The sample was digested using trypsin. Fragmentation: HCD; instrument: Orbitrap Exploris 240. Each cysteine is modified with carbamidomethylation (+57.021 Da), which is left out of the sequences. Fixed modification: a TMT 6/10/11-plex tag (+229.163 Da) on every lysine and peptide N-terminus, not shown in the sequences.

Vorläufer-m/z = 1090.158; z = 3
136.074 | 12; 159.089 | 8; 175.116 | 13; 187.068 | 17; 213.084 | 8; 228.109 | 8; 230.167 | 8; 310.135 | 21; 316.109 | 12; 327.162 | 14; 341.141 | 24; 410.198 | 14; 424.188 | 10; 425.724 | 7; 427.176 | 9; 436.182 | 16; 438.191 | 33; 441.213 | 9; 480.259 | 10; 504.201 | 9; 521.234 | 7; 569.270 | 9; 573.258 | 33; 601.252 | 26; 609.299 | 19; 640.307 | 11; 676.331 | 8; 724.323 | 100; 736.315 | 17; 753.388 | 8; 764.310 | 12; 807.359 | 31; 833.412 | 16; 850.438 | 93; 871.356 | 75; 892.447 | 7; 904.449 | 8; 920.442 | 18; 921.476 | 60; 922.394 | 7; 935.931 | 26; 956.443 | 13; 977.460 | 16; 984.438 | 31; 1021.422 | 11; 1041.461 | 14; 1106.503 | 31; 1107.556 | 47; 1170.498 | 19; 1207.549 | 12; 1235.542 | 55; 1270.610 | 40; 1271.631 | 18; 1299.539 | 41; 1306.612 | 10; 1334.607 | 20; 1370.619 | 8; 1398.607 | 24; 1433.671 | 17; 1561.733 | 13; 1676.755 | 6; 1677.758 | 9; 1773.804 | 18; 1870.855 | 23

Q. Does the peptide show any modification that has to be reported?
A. Yes, modified as follows: oxidation on M5.

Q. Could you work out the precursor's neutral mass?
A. Neutral mass = 3 × (m/z − 1.00728) = 3267.452 Da.

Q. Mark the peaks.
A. 175.116 is y_1 | 441.213 is y_3 | 569.270 is y_4 | 640.307 is y_5 | 753.388 is y_6 | 850.438 is y_7 | 425.724 is y_7^2+ | 921.476 is y_8 | 1107.556 is y_9 | 1270.610 is y_10 | 1433.671 is y_11 | 1561.733 is y_12 | 1676.755 is y_13 | 1773.804 is y_14 | 1870.855 is y_15 | 935.931 is y_15^2+ | 480.259 is b_2 | 609.299 is b_3 | 724.323 is b_4 | 871.356 is b_5 | 984.438 is b_6 | 1041.461 is b_7 | 1170.498 is b_8 | 1299.539 is b_9 | 1398.607 is b_10 | 424.188 is y_3-17 | 833.412 is y_7-17 | 904.449 is y_8-17 | 807.359 is b_5-64 | 920.442 is b_6-64 | 977.460 is b_7-64 | 1106.503 is b_8-64 | 1235.542 is b_9-64 | 1334.607 is b_10-64 | 956.443 is a_6 | 1370.619 is a_10 | 187.068 is GE internal | 213.084 is PD internal | 310.135 is PPD internal | 316.109 is GEE internal | 341.141 is PDQ internal | 438.191 is PPDQ internal | 504.201 is PDQY internal | 601.252 is PPDQY internal | 676.331 is PLAQHE internal | 764.310 is PPDQYY internal | 136.074 is Imm-Y | 159.089 is Imm-W | 230.167 is whole tag | 1677.758 is y_13 isotope

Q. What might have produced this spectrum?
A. SYEDM(ox)IGEEVPPDQYYWAPLAQHER
Probability: 99%

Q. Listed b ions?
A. b2, b3, b4, b5, b6, b7, b8, b9 and b10.

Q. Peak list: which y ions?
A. y1, y3, y4, y5, y6, y7, y8, y9, y10, y11, y12, y13, y14 and y15.

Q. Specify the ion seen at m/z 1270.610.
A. The signal at m/z 1270.610 corresponds to y_10, namely the last 10 residues (YWAPLAQHER), charge 1+.

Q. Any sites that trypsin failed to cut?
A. No missed cleavages.